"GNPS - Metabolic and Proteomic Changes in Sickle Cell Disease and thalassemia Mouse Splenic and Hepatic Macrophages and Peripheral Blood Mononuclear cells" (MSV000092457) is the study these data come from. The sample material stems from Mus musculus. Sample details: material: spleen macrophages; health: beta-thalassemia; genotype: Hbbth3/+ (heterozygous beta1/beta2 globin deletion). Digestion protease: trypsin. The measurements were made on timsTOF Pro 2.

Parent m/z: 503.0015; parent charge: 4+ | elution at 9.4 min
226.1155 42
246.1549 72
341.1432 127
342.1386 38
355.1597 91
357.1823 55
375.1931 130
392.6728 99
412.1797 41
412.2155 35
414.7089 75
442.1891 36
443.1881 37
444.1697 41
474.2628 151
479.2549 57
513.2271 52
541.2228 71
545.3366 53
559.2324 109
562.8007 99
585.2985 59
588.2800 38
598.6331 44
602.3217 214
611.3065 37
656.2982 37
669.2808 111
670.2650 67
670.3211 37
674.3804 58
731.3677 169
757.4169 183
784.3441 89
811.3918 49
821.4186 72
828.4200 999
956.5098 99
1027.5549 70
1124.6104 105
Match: TPQDAEKDPAKPEQVEAR
Match confidence: 99%
Elemental formula: C84H137N25O32
Monoisotopic mass: 2007.9861 Da
Precursor mass error: -4.6 ppm
Explained intensity: 72%
Precursor neutral mass: 2007.977 Da
Residues whose order the peaks leave open: T1-D4, E6-D8, A17-R18
Peak assignments: int PQ at 226.12, y2 at 246.15, int PQD at 341.14, int PEQ at 355.16, y3-H2O at 357.18, y3 at 375.19, int PQDA at 412.18, int KDPA at 412.22, y7++ at 414.71, b4 at 442.19, int QDAE at 444.17, y4 at 474.26, b5 at 513.23, int PQDAE at 541.22, y10++ at 562.80, y5-NH3 at 585.30, y5 at 602.32, y11-H2O++ at 611.31, y6 at 731.37, y7-NH3 at 811.39, y7 at 828.42, y8 at 956.51, y9 at 1027.55, y10 at 1124.61